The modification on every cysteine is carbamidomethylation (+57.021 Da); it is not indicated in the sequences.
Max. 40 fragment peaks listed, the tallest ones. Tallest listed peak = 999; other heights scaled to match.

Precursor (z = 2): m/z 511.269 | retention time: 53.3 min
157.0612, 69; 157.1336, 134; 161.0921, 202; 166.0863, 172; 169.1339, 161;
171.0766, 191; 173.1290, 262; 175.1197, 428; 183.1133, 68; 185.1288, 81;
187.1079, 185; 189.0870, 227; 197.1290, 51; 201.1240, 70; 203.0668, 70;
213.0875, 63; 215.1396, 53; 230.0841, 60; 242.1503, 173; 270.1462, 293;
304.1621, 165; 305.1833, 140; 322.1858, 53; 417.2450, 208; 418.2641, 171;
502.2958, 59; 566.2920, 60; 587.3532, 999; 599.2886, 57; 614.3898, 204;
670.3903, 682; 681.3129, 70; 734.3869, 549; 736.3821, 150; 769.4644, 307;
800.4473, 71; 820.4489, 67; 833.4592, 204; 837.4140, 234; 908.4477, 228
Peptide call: STVM[Oxidation]GLIER (secure)
Modifications: oxidation on M4; Molecular formula: C42H76N12O15S; Cleavages seen: 6 of 8; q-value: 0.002; Precursor neutral mass: 1020.523 Da
Fragment annotation:
157.0612, 69 unknown; 157.1336, 134 unknown; 161.0921, 202 a2+; 166.0863, 172 unknown; 169.1339, 161 unknown;
171.0766, 191 b2-H2O+; 173.1290, 262 internal TV-CO; 175.1197, 428 y1+; 183.1133, 68 internal TV-H2O; 185.1288, 81 unknown;
187.1079, 185 unknown; 189.0870, 227 b2+; 197.1290, 51 unknown; 201.1240, 70 internal TV; 203.0668, 70 unknown;
213.0875, 63 unknown; 215.1396, 53 unknown; 230.0841, 60 unknown; 242.1503, 173 unknown; 270.1462, 293 b3-H2O+;
304.1621, 165 y2+; 305.1833, 140 unknown; 322.1858, 53 unknown; 417.2450, 208 y3+; 418.2641, 171 unknown;
502.2958, 59 unknown; 566.2920, 60 unknown; 587.3532, 999 y5+; 599.2886, 57 unknown; 614.3898, 204 unknown;
670.3903, 682 y6-CH4SO+; 681.3129, 70 unknown; 734.3869, 549 y6+; 736.3821, 150 unknown; 769.4644, 307 unknown;
800.4473, 71 unknown; 820.4489, 67 unknown; 833.4592, 204 y7+; 837.4140, 234 unknown; 908.4477, 228 unknown
Likely also present: VDKDGTIADPVLGTK (3+), giving y3+ 305.1833, y4+ 418.2641, y6+ 614.3898, y8+ 800.4473

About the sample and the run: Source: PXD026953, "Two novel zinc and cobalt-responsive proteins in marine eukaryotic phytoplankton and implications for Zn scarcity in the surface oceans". Sample conditions: organism: Thalassiosira pseudonana; strain: CCMP1335; material: whole cells; treatment: cobalt added (no zinc); time: log phase; medium: EDTA-buffered trace metal seawater medium. Enzyme: trypsin. The mass spectrometer used for acquisition was Q Exactive.